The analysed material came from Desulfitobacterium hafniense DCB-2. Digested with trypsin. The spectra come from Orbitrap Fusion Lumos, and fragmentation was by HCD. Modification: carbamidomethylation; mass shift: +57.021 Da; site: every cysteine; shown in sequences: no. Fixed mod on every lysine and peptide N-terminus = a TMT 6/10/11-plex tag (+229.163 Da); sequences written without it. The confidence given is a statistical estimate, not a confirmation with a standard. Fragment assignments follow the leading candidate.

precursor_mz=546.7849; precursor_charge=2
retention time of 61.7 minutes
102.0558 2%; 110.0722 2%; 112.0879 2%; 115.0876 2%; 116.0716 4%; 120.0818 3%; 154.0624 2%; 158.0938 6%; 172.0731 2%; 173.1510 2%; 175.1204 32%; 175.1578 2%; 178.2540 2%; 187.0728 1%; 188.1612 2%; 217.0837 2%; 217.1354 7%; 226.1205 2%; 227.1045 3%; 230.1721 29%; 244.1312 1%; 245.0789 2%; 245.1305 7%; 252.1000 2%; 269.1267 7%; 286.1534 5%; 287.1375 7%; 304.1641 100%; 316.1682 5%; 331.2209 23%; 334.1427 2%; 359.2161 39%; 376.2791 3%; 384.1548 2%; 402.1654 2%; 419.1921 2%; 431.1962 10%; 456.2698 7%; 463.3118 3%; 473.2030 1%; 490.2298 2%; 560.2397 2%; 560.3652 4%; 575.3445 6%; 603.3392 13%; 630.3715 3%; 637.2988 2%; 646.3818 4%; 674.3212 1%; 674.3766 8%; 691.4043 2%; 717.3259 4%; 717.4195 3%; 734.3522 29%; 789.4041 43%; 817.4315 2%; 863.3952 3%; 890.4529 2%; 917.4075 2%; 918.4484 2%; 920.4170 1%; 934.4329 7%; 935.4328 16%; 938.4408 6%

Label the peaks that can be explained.
Imm-E: 102.06
Imm-R-NH3: 112.09
Imm-F: 120.08
y1-NH3: 158.09
y1: 175.12
int. AD: 187.07
int. DE-CO: 217.08
int. PF-CO: 217.14
tag ion: 230.17
int. DE: 245.08
int. PF: 245.13
y2-H2O: 286.15
y2-NH3: 287.14
y2: 304.16
int. PFA: 316.17
a1: 331.22
int. FAD: 334.14
b1: 359.22
y3-NH3: 402.17
y3: 419.19
int. PFAD: 431.20
b2: 456.27
y4-NH3: 473.20
y4: 490.23
int. PFADE: 560.24
a3: 575.34
b3: 603.34
y5: 637.30
a4: 646.38
b4: 674.38
y6-NH3: 717.33
y6: 734.35
b5: 789.40
a6: 890.45
b6: 918.45

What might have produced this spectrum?
1. EPFADER, almost certain, 99%

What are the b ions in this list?
b1, b2, b3, b4, b5 and b6.

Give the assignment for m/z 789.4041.
m/z 789.4041 is due to b5, that is, the first 5 residues (EPFAD), charge 1+.

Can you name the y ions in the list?
y1, y2, y3, y4, y5 and y6.